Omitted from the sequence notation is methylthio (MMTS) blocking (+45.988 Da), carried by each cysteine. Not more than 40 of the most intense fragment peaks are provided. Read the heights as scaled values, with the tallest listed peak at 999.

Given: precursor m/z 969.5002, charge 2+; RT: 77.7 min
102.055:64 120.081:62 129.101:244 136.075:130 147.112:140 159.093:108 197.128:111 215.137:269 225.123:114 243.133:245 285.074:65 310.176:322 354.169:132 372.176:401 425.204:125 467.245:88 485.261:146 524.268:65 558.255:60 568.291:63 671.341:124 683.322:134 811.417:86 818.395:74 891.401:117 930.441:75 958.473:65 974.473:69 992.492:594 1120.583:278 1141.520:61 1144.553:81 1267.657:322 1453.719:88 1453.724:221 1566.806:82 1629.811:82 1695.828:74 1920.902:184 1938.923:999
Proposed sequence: EIELWFKPEELVDYK - 99%
Mods: none
Elemental formula: C93H136N18O27
Calculated mass: 1936.9822 Da
Precursor error: +1.9 ppm
Intensity explained: 67%
Backbone bonds with an ion: 10 of 14
Residues the ladder does not order: E1-I2, P8-L11
Peak identities: 147.11 (y1); 310.18 (y2); 425.20 (y3); 524.27 (y4); 992.49 (y8); 1120.58 (y9); 1267.66 (y10); 1453.72 (y11); 1566.81 (y12); 243.13 (b2); 372.18 (b3); 485.26 (b4); 671.34 (b5); 818.40 (b6); 129.10 (y1-H2O); 974.47 (y8-H2O); 225.12 (b2-H2O); 354.17 (b3-H2O); 467.25 (b4-H2O); 102.06 (a1); 215.14 (a2); 683.32 (int PEELVD); 120.08 (Imm-F); 136.08 (Imm-Y); 159.09 (Imm-W)

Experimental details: The analysed material came from Acipenser baerii. Digestion enzyme: trypsin. The measurements were made on Orbitrap Exploris 480.